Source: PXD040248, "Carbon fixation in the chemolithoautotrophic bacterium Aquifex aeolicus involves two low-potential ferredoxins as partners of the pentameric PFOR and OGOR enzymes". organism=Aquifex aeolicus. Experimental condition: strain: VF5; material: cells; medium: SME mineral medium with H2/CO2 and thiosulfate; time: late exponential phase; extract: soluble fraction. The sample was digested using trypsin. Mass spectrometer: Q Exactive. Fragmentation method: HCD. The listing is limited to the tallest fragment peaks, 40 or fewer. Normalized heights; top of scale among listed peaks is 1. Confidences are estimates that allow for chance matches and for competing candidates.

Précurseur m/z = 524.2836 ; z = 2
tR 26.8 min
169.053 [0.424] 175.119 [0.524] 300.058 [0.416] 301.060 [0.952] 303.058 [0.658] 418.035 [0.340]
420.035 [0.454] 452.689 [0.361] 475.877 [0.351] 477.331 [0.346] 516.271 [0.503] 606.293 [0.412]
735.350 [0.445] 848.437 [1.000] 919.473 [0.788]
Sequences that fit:
1. KALESIGC[Propionamide]R - 70%
Neutral mass: 1046.553 Da
Marked peaks:
175.119,y1
735.350,y6
848.437,y7
919.473,y8